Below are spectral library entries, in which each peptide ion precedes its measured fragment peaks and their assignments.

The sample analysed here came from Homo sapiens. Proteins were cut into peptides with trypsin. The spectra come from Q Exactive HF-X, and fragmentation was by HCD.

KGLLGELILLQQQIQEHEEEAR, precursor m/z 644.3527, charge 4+
185.128 30
199.180 14
201.124 31
219.149 19
229.118 27
240.098 16
242.150 18 LQ internal
246.156 24 y2
247.144 31
257.125 13 QQ internal
284.197 25 GLL internal
300.155 59 LGE internal
318.181 28
362.171 62
368.157 15
387.202 10
399.224 86
431.265 11
433.210 14
447.220 26
461.239 18
465.261 13
475.256 17
486.275 13
498.290 20
501.270 19
503.235 10
504.237 11 y4
505.715 12 y8-NH3++
514.259 15
518.300 28
522.316 18
528.280 12
532.276 32
546.292 100
570.768 17 y9++
598.359 23 b6
600.342 20
617.367 15
626.292 21 y10-NH3++
626.786 11
633.273 12
634.799 11 y10++
638.652 13
689.821 25 y11-H2O++
690.316 43 y11-NH3++
692.425 11
698.831 15 y11++
711.440 69 b7
745.834 14
753.852 23 y12-H2O++
754.344 67 y12-NH3++
762.854 17 y12++
770.339 22 y6
819.395 27 y13++
824.522 83 b8
875.941 12 y14++
899.384 17 y7
929.509 14
930.515 23
937.608 54 b9
1027.443 23 y8
1050.698 12 b10
1140.528 13 y9
Probability correct: 99%